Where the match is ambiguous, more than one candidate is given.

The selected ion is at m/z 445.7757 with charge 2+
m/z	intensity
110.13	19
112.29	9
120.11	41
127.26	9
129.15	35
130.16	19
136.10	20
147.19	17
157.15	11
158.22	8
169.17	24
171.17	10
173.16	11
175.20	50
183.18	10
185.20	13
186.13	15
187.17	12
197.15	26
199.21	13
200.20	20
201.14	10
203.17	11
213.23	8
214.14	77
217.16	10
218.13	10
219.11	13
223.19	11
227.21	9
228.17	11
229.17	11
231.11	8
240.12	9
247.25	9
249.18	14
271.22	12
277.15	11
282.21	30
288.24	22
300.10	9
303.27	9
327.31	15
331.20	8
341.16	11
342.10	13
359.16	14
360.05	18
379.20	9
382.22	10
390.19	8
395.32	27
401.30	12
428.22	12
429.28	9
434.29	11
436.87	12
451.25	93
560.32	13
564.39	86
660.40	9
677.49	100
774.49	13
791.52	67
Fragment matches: y1 175.20, y2 288.24, y3 451.25, y4 564.39, y5 677.49, y6 791.52, b2 214.14, b3 327.31, y1-18 157.15, y2-17 271.22, y3-17 434.29, y5-17 660.40, y6-17 774.49, b2-17 197.15, a2 186.13, prec-18(2+) 436.87, imm(Y) 136.10
Best candidate: VNLLYLR (99%)
PTMs: none; Molecular formula: C42H71N11O10; Bond coverage: 6 of 6; Residues whose order the peaks leave open: none

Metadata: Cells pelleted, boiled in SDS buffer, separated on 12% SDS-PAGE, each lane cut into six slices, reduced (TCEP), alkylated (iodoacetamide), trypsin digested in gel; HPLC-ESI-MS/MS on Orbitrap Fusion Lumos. The sample: organism: Salmonella enterica serovar Typhimurium; material: cells; medium: M9CA medium with glucose. The proteins underwent trypsin digestion. For these measurements the instrument was Orbitrap Fusion Lumos. Low-resolution MS/MS; allow 0.5 m/z on fragment masses.